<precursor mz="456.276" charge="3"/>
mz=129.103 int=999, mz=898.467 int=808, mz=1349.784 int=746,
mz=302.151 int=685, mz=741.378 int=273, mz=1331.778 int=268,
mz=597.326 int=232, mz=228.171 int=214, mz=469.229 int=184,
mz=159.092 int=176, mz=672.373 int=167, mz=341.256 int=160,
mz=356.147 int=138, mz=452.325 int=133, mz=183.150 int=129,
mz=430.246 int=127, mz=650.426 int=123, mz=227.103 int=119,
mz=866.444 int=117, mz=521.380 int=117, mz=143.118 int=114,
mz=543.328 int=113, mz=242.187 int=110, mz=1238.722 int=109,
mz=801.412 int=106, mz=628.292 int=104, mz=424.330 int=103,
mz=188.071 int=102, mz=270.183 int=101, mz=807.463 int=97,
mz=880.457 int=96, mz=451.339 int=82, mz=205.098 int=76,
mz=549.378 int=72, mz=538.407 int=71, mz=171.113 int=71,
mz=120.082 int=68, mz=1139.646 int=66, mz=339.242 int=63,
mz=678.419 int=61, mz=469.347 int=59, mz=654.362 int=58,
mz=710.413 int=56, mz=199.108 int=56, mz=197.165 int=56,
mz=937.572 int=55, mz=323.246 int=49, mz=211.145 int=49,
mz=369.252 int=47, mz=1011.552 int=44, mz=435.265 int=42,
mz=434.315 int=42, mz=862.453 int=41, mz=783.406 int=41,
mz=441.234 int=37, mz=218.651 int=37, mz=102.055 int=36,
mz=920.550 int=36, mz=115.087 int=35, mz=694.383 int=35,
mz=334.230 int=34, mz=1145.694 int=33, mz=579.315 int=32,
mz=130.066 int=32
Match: KVKIPEELKPW
Assignment confidence: 99%
Elemental formula: C66H107N15O16; Theoretical neutral mass: 1365.8020 Da; Share of listed intensity explained: 53%; Cleavages seen: 10 of 10; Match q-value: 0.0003
Peak identities:
y7	898.467
y2	302.151
int(PEELK)	597.326
b2	228.171
int(IPEE)	469.229
imm. W	159.092
y5	672.373
int(VKI)	341.256
int(PEE)	356.147
b4-NH3	452.325
y3	430.246
int(PE)	227.103
y4	543.328
int(KI)	242.187
y10	1238.722
y6	801.412
b7-NH3	807.463
y7-H2O	880.457
b4-H2O	451.339
y1	205.098
b5-NH3	549.378
y9	1139.646
b3-NH3	339.242
b6-NH3	678.419
b4	469.347
y5-H2O	654.362
int(PE-CO)	199.108
b8	937.572
b2-NH3	211.145
y8	1011.552
y6-H2O	783.406
imm. E	102.055
b8-NH3	920.550
b10-NH3	1145.694

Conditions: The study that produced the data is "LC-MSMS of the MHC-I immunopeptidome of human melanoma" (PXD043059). This sample is of Homo sapiens origin. Conditions of this sample: extract: MHC class I immunoprecipitated peptides. Protease: none. Spectrometer: orbitrap.